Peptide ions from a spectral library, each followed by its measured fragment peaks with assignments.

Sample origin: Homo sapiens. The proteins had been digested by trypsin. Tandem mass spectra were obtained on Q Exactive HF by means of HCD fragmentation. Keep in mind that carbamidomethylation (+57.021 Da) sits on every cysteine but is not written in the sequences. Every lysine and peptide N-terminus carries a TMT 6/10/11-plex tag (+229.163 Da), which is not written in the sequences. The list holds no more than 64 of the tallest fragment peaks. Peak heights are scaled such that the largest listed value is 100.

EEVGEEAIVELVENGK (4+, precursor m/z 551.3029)
110.650 <14>
123.081 <18>
142.122 <18>
147.999 <14>
149.669 <15>
157.134 <16> = int(AI-CO)
163.151 <15>
170.045 <16>
172.097 <15>
175.119 <23>
185.128 <27> = int(AI)
185.165 <41> = int(IV-CO)
187.071 <32> = int(GE)
197.128 <16>
201.087 <15> = int(EA)
201.123 <31> = int(EV-CO)
213.160 <24> = int(IV)
215.138 <21>
229.118 <57> = int(EV)
230.170 <54> = intact tag
239.094 <23>
249.000 <15>
256.150 <30>
283.571 <16>
300.373 <15>
304.368 <63>
306.722 <17>
313.243 <20>
333.188 <19>
342.202 <27> = int(IVE)
359.212 <31> = b1
376.276 <41> = y1
410.655 <18>
433.297 <62> = y2
446.271 <18>
488.255 <100> = b2
519.909 <19>
530.314 <20> = y3-NH3
547.340 <78> = y3
559.356 <19>
564.165 <15>
570.303 <16>
587.324 <94> = b3
644.346 <66> = b4
658.372 <22> = y4-H2O
659.354 <30> = y4-NH3
676.381 <35> = y4
688.399 <51>
745.391 <22> = a5
747.709 <15>
773.388 <97> = b5
775.450 <35> = y5
789.445 <29>
902.429 <51> = b6
909.682 <16>
934.917 <14>
945.472 <17> = a7
973.468 <80> = b7
995.824 <16>
998.190 <15>
1124.038 <15>
1229.156 <22>
1713.125 <17>
1723.075 <15>
Confidence: confident, 99%